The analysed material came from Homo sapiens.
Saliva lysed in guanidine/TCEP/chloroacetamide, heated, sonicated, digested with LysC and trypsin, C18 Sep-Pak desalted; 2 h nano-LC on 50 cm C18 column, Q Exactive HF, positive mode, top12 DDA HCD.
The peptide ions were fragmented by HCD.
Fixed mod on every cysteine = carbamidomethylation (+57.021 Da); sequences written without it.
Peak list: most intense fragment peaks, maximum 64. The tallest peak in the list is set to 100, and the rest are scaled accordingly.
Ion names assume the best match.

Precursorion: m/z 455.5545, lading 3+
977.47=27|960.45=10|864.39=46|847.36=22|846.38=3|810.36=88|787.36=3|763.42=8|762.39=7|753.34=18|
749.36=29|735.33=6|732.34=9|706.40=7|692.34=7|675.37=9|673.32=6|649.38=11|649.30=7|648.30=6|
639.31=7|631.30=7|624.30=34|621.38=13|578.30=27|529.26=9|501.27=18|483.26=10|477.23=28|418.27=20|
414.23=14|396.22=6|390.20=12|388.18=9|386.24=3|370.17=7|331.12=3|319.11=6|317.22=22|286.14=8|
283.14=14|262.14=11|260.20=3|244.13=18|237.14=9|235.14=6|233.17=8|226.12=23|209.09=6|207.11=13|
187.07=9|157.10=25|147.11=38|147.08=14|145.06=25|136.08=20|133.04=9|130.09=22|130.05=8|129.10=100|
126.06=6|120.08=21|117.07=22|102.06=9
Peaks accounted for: 147.11 [y1+ +K], 260.20 [y2+ +I], 317.22 [y3+ +G], 418.27 [y4+ +T], 578.30 [y5+ +C], 692.34 [y6+ +N], 749.36 [y7+ +G], 864.39 [y8+ +N[Deamidated]], 977.47 [y9+ +I], 639.31 [y12++ +GDK], 145.06 [b2+ +SG], 388.18 [b4+ +DK], 501.27 [b5+ +I], 673.32 [b7+ +N[Deamidated]G], 787.36 [b8+ +N], 129.10 [y1-H2O+], 130.09 [y1-NH3+], 732.34 [y7-NH3+], 846.38 [y8-H2O+], 847.36 [y8-NH3+], 960.45 [y9-NH3+], 370.17 [b4-H2O+], 483.26 [b5-H2O+], 117.07 [a2+], 286.14 [IN[Deamidated]G internal], 319.11 [CTG internal], 414.23 [GDKI internal], 133.04 [imm. C(cam)]
Proposed sequence: SGDKIN[Deamidated]GNCTGIK
Estimated probability: 0.99
Other contenders: none
Chemical formula: C54H93N17O22S; Theoretical neutral mass: 1363.6402 Da; Error: +1.1 ppm; Observed mass: 1363.642 Da; Stretches of unproven order: D3-K4